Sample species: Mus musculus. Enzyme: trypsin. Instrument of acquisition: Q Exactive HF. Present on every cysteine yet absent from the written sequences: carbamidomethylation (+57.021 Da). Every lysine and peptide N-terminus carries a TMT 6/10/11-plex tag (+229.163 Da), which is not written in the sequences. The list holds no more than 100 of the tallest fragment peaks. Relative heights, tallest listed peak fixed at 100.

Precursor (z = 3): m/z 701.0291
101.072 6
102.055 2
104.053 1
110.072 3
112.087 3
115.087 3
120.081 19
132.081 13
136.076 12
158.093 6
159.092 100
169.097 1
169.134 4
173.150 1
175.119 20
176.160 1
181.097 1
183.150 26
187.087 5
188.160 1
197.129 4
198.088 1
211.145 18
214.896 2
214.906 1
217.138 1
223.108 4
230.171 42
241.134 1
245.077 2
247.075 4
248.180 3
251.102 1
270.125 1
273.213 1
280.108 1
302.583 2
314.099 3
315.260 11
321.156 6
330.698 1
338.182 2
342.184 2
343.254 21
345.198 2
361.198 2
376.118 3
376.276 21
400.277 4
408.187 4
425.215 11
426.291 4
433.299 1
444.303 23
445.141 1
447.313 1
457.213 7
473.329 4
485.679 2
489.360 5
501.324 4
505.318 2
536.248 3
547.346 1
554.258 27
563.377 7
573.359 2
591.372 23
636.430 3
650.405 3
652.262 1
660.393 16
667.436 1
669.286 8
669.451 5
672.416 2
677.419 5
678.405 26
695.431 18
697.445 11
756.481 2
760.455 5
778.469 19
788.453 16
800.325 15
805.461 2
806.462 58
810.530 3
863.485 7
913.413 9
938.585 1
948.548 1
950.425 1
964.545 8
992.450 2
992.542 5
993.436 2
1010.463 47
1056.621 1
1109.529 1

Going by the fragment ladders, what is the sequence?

The precursor, m/z 701.0291 with charge state 3+, has neutral mass 2100.065 Da.

y ladder, read from the C-terminal end, beginning with water plus a proton (19.018):
y1 175.119: +156.101 = R
y2 338.182: +163.063 = Y
y3 425.215: +87.033 = S
y4 554.258: +129.043 = E
y5 669.286: +115.028 = D
y6 800.325: +131.039 = M
y7 913.413: +113.088 = L/I
y8 1010.463: +97.050 = P
y9 1109.529: +99.066 = V
Interval from the last y ion to the full peptide (MH+): 991.54 = a gap, not read here

b-ion series, N-terminus onward, starting at 1.007 (a proton):
b1 343.254: +342.247 = L/I with the terminal +229.16
b2 444.303: +101.049 = T
b3 591.372: +147.069 = F
b4 678.405: +87.033 = S
b5 806.462: +128.057 = Q
b6 992.542: +186.080 = W

The matched peptide reads ITFSQWVPLMDESYR and has a calculated mass of 2100.055 Da. Telling L from I takes more than these masses.

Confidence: 0.99
Assigned peaks: 101.072 imm. Q; 102.055 imm. E; 104.053 imm. M; 112.087 imm. R-NH3; 120.081 imm. F; 136.076 imm. Y; 158.093 y1-NH3+; 159.092 imm. W; 169.134 int VP-CO; 175.119 y1+; 183.150 int PL-CO; 197.129 int VP; 211.145 int PL; 223.108 int SY-CO; 230.171 intact tag; 245.077 int DE; 247.075 int MD; 251.102 int SY; 315.260 a1+; 321.156 y2-NH3+; 338.182 y2+; 342.184 int PLM; 343.254 b1+; 376.118 int MDE; 408.187 y3-NH3+; 425.215 y3+; 426.291 b2-H2O+; 444.303 b2+; 457.213 y7++; 536.248 y4-H2O+; 554.258 y4+; 563.377 a3+; 573.359 b3-H2O+; 591.372 b3+; 650.405 a4+; 652.262 y5-NH3+; 660.393 b4-H2O+; 669.286 y5+; 678.405 b4+; 778.469 a5+; 788.453 b5-H2O+; 800.325 y6+; 806.462 b5+; 913.413 y7+; 964.545 a6+; 992.450 y8-H2O+; 992.542 b6+; 993.436 y8-NH3+; 1010.463 y8+; 1109.529 y9+